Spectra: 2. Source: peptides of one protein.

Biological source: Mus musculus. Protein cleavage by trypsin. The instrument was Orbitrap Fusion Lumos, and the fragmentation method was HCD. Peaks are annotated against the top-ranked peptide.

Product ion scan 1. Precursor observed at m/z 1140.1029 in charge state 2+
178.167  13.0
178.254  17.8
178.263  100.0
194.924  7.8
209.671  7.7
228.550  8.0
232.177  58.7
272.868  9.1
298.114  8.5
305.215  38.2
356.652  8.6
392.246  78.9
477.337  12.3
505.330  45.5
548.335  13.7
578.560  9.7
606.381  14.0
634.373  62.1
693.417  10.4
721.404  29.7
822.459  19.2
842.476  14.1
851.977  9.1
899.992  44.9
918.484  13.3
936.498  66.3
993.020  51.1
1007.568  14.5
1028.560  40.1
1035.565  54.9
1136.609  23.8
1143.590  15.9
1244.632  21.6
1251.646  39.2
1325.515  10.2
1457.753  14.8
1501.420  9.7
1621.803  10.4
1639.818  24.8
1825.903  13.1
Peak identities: tag ion (305.22), b1 (392.25), a2 (477.34), b2 (505.33), int(DK[+304.2071]) (548.34), a3 (606.38), b3 (634.37), b4 (721.40), b5 (822.46), b10²⁺ (842.48), b11²⁺ (899.99), b6-H2O (918.48), b6 (936.50), b13²⁺ (993.02), a7 (1007.57), y6 (1028.56), b7 (1035.57), b8 (1136.61), y7 (1143.59), y8 (1244.63), b9 (1251.65), y10 (1457.75)
Sequence: [+304.2071]-SLESTNVTDK[+304.2071]DGELY (0.99)

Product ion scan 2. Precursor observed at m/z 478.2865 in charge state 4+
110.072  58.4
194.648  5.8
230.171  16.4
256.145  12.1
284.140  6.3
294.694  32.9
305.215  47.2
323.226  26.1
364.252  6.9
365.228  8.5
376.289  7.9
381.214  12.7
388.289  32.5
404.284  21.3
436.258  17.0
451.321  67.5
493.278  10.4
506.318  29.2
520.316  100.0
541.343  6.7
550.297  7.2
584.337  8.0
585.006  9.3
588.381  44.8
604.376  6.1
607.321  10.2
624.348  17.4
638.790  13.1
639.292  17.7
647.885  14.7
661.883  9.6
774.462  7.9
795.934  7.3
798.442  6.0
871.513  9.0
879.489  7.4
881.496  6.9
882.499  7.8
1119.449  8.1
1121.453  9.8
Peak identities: imm H (110.07), int(PW-CO) (256.15), int(PW) (284.14), y2²⁺ (294.69), tag ion (305.22), b1 (436.26), y1 (451.32), b2 (493.28), b5²⁺ (520.32), b3 (550.30), y2 (588.38), int(GGGK[+304.2071]) (604.38), b4 (607.32), b7²⁺ (661.88), y3 (774.46), y4 (871.51)
Sequence: [+304.2071]-MGGGK[+304.2071]PWHK[+304.2071] (0.99)

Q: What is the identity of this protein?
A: Cysteine and glycine-rich protein 3 (Csrp3, P50462).

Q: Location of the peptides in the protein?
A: MGGGKPWHK (134-142), SLESTNVTDKDGELY (153-167).

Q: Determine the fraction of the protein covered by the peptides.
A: Coverage by residue: 24 of 194 (12%).